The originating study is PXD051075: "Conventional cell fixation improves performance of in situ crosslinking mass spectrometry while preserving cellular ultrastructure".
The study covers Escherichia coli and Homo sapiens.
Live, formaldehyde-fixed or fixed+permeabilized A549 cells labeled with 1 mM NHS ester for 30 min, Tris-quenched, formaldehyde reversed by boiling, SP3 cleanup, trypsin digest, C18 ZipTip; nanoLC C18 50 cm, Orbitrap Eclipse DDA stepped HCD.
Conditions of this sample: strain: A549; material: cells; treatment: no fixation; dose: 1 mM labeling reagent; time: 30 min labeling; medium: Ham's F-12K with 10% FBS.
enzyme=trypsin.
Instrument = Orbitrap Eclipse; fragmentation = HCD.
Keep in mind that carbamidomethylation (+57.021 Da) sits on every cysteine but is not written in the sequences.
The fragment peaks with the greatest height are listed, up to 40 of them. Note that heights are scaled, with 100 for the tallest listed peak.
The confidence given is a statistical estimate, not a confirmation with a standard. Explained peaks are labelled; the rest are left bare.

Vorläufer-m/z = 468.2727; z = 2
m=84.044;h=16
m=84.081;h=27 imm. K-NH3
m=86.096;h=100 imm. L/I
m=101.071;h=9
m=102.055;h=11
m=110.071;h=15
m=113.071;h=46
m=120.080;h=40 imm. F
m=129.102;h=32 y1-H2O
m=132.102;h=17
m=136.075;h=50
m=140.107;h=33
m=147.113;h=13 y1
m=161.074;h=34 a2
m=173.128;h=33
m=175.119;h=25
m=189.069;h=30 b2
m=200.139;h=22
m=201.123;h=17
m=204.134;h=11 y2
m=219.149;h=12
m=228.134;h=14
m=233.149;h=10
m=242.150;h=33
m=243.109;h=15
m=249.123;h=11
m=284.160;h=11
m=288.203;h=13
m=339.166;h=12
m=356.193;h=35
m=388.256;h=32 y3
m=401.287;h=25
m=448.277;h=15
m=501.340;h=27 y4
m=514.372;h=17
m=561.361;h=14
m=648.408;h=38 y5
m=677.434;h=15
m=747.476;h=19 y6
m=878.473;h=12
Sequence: GMVFLK[Propionyl]GK (fairly high)
Modified residues: propionylation on K6
Molecular formula: C44H74N10O10S
Precursor error: -0.2 ppm
Backbone bonds with an ion: 6 of 7
Protein match: Nucleolar RNA helicase 2 (DDX21, Q9NR30)
Location: 671-678
Order not shown by the fragments: G1-M2